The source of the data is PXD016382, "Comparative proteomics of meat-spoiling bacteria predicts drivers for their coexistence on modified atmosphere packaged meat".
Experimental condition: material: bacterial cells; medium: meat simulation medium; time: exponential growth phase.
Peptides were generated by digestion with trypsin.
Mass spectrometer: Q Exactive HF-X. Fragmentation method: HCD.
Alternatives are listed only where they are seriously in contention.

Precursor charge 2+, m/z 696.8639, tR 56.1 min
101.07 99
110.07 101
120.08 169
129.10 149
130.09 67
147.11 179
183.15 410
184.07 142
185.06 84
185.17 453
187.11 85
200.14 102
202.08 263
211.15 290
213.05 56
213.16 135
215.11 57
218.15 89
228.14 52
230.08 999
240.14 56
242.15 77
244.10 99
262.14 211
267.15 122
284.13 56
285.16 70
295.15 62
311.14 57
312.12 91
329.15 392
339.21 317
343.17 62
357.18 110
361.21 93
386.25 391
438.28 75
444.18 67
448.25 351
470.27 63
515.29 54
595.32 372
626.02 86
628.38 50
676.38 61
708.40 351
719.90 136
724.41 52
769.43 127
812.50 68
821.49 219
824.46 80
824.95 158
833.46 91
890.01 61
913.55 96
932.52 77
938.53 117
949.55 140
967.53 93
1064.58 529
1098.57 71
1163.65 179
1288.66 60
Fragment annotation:
- 147.11: y(1)
- 262.14: y(2)
- 361.21: y(3)
- 448.25: y(4)
- 595.32: y(5)
- 708.40: y(6)
- 821.49: y(7)
- 949.55: y(8)
- 1064.58: y(9)
- 1163.65: y(10)
- 230.08: b(2)
- 329.15: b(3)
- 444.18: b(4)
- 129.10: y(1)-H2O
- 130.09: y(1)-NH3
- 932.52: y(8)-NH3
- 213.05: b(2)-NH3
- 311.14: b(3)-H2O
- 312.12: b(3)-NH3
- 202.08: a(2)
- 187.11: int. SV
- 215.11: int. DV
- 242.15: int. QL
- 244.10: int. DQ
- 343.17: int. VDQ
- 357.18: int. DQL
- 470.27: int. DQLL
- 101.07: immonium Q
- 120.08: immonium F
Hits:
#1 NDVDQLLFSVDK | confident
Calculated mass: 1391.6933 Da
Intensity explained: 56%
Bonds covered: 10 of 11
Order taken from the database: N1-D2
Probable second peptide in the scan: VIPLQVSGPFHTALLEPAAK/3 at m/z 696.74, with b(2) 213.16, y(2) 218.15, y(4) 386.25, y(5) 515.29, y(6) 628.38, y(8) 812.50, y(9) 913.55